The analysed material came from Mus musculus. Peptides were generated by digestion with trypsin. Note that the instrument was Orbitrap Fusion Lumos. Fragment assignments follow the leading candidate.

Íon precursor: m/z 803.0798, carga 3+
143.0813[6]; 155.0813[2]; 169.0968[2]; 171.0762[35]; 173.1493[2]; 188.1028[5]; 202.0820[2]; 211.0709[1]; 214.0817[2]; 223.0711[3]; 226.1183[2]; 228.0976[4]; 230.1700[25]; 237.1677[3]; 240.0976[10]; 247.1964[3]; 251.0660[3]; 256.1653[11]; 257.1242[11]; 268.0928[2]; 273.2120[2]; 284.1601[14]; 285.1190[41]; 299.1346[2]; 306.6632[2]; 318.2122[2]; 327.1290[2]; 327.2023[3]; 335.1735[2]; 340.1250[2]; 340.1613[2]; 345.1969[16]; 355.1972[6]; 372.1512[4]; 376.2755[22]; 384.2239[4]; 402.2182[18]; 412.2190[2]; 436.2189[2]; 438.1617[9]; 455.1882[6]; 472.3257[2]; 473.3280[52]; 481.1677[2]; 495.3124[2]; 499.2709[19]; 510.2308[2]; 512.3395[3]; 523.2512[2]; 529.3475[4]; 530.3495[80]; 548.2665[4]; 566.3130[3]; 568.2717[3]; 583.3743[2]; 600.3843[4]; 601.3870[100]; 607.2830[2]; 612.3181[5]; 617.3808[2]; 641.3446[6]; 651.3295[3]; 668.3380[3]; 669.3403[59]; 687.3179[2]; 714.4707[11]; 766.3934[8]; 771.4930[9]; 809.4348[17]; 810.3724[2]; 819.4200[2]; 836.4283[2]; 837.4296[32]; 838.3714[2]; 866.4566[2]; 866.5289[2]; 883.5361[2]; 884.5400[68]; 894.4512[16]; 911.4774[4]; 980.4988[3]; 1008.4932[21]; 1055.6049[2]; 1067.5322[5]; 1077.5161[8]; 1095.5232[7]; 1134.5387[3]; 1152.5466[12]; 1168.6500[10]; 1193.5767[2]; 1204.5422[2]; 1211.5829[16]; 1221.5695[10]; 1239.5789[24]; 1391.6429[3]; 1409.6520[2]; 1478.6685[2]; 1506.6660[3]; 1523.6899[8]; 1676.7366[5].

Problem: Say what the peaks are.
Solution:
y1 376.2755
y2 473.3280
y2²⁺ 237.1677
y3 530.3495
y4 601.3870
y5 714.4707
y6 771.4930
y7 884.5400
y9 1055.6049
y10 1168.6500
b1 345.1969
b2 402.2182
b3 499.2709
b4 612.3181
b5 669.3403
b6 766.3934
b7 837.4296
b8 894.4512
b9 1008.4932
b10 1095.5232
b11 1152.5466
b12 1239.5789
b14 1409.6520
b15 1523.6899
y3-H2O 512.3395
y4-H2O 583.3743
b5-H2O 651.3295
b7-H2O 819.4200
b10-H2O 1077.5161
b11-H2O 1134.5387
b12-H2O 1221.5695
b14-H2O 1391.6429
b15-NH3 1506.6660
b17-NH3 1676.7366
a5 641.3446
a7 809.4348
a8 866.4566
a9 980.4988
a10 1067.5322
a12 1211.5829
int. P[Oxidation]G-CO 143.0813
int. GP 155.0813
int. PA 169.0968
int. P[Oxidation]G 171.0762
int. NS 202.0820
int. GPA 226.1183
int. NP[Oxidation] 228.0976
int. P[Oxidation]GI 284.1601
int. P[Oxidation]GN 285.1190
int. PAGN 340.1613
int. P[Oxidation]GIA 355.1972
int. SP[Oxidation]GN 372.1512
int. P[Oxidation]GIAG 412.2190
int. PP[Oxidation]GPA 436.2189
int. P[Oxidation]GNP[Oxidation]G 455.1882
int. P[Oxidation]GPAGN 510.2308
int. P[Oxidation]GNP[Oxidation]GI 568.2717
intact tag 230.1700

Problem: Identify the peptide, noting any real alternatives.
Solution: [TMT6plex]-DGPP[Oxidation]GPAGNSGSP[Oxidation]GNP[Oxidation]GIAGPK[TMT6plex] - fairly confident, 90%

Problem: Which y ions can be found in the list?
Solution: y1, y2, y3, y4, y5, y6, y7, y9 and y10.

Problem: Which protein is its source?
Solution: Collagen alpha-1(III) chain (Col3a1, P08121), residues 901 to 922.

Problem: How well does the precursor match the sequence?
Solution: The m/z calculates to 803.0800, so the error is -0.2 ppm.